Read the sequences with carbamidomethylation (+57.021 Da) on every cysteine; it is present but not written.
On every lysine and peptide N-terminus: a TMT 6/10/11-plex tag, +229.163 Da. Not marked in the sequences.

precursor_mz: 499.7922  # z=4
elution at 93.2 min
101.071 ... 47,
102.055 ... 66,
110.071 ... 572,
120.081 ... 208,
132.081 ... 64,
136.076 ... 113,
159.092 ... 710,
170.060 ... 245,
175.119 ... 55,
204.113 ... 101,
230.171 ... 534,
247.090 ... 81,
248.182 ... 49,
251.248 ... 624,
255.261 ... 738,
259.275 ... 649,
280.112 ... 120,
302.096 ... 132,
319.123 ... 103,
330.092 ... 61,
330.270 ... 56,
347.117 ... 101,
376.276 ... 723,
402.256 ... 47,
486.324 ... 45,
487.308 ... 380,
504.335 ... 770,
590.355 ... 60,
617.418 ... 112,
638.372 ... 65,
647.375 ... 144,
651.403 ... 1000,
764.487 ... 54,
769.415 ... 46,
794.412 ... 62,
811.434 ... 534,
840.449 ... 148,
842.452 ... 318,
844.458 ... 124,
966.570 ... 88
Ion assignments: 376.276 is y1 +K | 504.335 is y2 +Q | 617.418 is y3 +I | 764.487 is y4 +F | 402.256 is b3^2 +TKD | 966.570 is b4 +Y | 486.324 is y2-H2O | 487.308 is y2-NH3 | 101.071 is immonium Q | 102.055 is immonium E | 110.071 is immonium H | 120.081 is immonium F | 136.076 is immonium Y | 230.171 is cleaved tag
Best candidate: TKDYHEFIQK, 99%
Modifications: only the fixed ones
Error: -0.1 ppm
Bonds covered: 6 of 9
Species: Mytilus galloprovincialis

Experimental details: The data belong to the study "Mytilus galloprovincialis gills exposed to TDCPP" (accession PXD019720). Organism of origin: Mytilus galloprovincialis. Experimental condition: run type: fraction series; material: gills; mixed conditions: control, solvent control (acetone) and TDCPP 10 µg/L at 7 and 28 days; extract: high pH reversed-phase peptide fraction; fraction: fraction 6. Enzyme used for proteolysis: trypsin. The instrument was LTQ Orbitrap Elite.